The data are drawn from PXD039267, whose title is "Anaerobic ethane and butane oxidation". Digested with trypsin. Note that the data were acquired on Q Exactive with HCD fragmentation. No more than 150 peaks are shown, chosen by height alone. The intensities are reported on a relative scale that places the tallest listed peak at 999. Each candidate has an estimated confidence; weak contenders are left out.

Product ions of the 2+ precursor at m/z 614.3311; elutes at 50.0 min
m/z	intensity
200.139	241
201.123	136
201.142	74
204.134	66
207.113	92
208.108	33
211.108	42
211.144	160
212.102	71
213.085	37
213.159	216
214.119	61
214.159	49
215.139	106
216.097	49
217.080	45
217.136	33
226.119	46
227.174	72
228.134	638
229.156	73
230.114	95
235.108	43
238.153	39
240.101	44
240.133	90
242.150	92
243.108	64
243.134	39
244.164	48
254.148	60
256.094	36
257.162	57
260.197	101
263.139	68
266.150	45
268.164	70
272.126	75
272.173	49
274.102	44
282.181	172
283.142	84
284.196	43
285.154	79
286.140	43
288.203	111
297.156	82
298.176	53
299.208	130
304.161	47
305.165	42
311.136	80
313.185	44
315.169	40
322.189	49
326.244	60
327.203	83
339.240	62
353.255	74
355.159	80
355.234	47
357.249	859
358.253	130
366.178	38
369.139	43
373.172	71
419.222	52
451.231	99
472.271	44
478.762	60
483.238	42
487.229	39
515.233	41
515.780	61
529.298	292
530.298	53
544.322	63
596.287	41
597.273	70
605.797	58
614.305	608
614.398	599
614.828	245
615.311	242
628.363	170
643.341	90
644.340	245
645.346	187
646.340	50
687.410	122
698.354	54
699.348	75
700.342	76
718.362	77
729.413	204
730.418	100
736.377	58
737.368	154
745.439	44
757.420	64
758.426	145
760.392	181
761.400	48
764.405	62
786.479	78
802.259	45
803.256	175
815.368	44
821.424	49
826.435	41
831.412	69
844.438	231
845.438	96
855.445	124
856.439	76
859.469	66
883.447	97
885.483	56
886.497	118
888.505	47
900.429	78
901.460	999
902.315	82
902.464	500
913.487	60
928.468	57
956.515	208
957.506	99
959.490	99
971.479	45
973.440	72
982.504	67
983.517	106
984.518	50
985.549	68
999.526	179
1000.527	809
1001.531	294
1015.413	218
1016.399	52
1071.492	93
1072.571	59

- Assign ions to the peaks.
  260.197 y2 +LK; 357.249 y3 +P; 472.271 y4 +D; 529.298 y5 +G; 628.363 y6 +V; 729.413 y7 +T; 844.438 y8 +D; 901.460 y9 +G; 451.231 y9^2; 1000.527 y10 +V; 228.134 b3 +AGV; 327.203 b4 +V; 339.240 y3-H2O; 826.435 y8-H2O; 883.447 y9-H2O; 200.139 a3; 299.208 a4; 201.123 TV internal; 211.144 PL internal; 213.085 DP internal; 217.080 DT internal; 256.094 GDT-H2O internal; 272.126 VGD internal; 274.102 GDT internal; 313.185 GVVG internal; 373.172 VGDT internal; 201.142 a3 M+1; 358.253 y3 M+1; 530.298 y5 M+1; 730.418 y7 M+1; 845.438 y8 M+1; 902.464 y9 M+1; 1001.531 y10 M+1

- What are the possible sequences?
  AGVVGDTVGDPLK
Reliability: firm, 99%

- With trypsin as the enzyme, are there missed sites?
  No missed sites.

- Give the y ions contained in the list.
  y2, y3, y4, y5, y6, y7, y8, y9 and y10.